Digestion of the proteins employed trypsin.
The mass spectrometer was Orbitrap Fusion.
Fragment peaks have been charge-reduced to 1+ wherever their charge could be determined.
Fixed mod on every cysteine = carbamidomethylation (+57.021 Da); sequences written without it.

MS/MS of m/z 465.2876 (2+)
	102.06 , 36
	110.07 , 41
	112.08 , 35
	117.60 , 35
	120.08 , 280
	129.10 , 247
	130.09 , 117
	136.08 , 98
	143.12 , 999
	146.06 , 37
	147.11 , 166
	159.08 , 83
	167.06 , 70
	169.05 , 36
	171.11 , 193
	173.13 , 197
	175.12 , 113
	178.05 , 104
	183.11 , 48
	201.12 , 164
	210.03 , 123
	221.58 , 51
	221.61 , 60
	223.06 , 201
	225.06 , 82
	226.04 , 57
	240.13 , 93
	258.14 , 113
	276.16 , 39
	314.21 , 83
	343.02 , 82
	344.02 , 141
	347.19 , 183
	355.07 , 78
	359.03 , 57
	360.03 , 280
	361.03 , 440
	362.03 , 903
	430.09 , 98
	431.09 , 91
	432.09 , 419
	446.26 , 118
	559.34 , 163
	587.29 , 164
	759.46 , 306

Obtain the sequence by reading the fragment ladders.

The precursor m/z of 465.2876 at charge 2+ translates to a neutral mass of 928.561 Da.

From the C-terminus, the y series, with water plus one proton (19.018) as its origin:
y1 147.11: +128.09 = K
y2 276.16: +129.05 = E
y3 347.19: +71.03 = A
y4 446.26: +99.07 = V
y5 559.34: +113.08 = L/I
y7 759.46: +200.12 = a gap, perhaps L/I + S, or T + V
Last y ion to whole peptide (MH+): 170.11 = a gap, perhaps A + V, or G + L/I

Reading from the N-terminal end, the b series starts at a proton (1.007):
b2 171.11: +170.10 = a gap, perhaps A + V, or G + L/I
b3 258.14: +87.03 = S

Joining the ladders at b 258.14 and y 559.34: 113.10 = L/I

These steps get as far as <gap 170.10>SLLVAEK, leaving the gaps open. Leu and Ile weigh the same, so both are written L.

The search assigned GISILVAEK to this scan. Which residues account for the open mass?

GI weighs 170.106, for the gap of 170.10.
Peptide mass: 928.559 Da (calculated).

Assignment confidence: near certain
Ion assignments: 147.11 is y1; 276.16 is y2; 347.19 is y3; 446.26 is y4; 559.34 is y5; 759.46 is y7; 171.11 is b2; 258.14 is b3; 129.10 is y1-H2O; 130.09 is y1-NH3; 240.13 is b3-H2O; 143.12 is a2; 314.21 is int. ISI; 102.06 is immonium E